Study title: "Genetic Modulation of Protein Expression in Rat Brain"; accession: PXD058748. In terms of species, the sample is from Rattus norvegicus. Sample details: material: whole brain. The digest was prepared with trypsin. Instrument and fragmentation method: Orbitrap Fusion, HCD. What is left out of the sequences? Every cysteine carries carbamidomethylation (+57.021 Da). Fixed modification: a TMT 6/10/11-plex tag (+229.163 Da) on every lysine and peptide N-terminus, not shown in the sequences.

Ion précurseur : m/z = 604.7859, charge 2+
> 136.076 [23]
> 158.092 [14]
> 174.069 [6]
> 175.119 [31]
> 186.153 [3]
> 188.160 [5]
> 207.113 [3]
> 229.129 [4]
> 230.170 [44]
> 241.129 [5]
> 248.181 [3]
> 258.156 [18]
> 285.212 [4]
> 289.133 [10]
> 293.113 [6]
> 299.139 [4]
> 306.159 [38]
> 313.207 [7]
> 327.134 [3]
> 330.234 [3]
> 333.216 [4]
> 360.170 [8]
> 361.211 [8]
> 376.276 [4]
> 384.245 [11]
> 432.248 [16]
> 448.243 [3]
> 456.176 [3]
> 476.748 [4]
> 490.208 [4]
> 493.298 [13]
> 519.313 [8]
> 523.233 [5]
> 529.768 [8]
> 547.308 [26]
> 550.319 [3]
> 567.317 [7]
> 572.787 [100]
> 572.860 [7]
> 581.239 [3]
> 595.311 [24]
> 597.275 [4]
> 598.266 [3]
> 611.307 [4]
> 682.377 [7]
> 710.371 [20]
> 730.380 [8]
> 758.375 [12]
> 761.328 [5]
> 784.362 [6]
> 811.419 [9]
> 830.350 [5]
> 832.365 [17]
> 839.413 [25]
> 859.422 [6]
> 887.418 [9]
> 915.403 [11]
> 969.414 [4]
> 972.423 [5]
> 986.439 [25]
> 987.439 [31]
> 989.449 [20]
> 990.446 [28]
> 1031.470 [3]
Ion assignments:
mz,ion
175.12,y(1)
306.16,y(2)
598.27,y(4)
761.33,y(5)
832.37,y(6)
448.24,b(2)
611.31,b(3)
158.09,y(1)-NH3
289.13,y(2)-NH3
581.24,y(4)-NH3
384.25,b(2)-CH4SO
547.31,b(3)-CH4SO
710.37,b(4)-CH4SO
839.41,b(5)-CH4SO
572.79,precursor-CH4SO++
136.08,immonium Y
230.17,whole tag
First choice: M(ox)AYYEMR
Reliability: firm
Could also be: none
Calculated monoisotopic mass: 1207.5569 Da
Mass error: +0.3 ppm
Intensity explained: 49%
Backbone bonds with an ion: 5 of 6
Organism: Rattus norvegicus
Precursor neutral mass: 1207.557 Da